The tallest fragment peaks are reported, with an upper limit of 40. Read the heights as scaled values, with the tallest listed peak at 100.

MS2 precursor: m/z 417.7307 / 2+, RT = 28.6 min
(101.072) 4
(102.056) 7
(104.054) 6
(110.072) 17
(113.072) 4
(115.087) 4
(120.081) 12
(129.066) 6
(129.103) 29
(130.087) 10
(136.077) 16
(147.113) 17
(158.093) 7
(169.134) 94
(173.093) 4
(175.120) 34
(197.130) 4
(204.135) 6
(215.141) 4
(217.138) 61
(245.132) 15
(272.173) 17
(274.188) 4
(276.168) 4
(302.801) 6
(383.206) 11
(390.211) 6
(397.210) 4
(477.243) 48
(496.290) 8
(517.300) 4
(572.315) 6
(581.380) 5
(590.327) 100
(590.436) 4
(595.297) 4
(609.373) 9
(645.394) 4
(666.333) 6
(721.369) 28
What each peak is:
590.327,y5
217.138,a2
477.243,y4
175.120,y1
721.369,y6
245.132,b2
158.093,y1-NH3
572.315,y5-H2O
104.054,imm M
390.211,y3
276.168,y2
Peptide candidates:
#1 LMISNTR - 99%
Formula: C34H63N11O11S
Calculated mass: 833.4429 Da
Intensity explained: 49%
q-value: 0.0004
Looks chimeric with: RPEILKQEIK (3+, m/z 418.59): y1 147.113, b3 383.206, b4 496.290, y4 517.300, b5 609.373, y5 645.394

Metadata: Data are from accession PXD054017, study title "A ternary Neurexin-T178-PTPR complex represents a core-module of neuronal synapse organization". The study covers Mus musculus and Rattus norvegicus. The peptides result from digestion with trypsin. For these spectra the fragmentation method was HCD.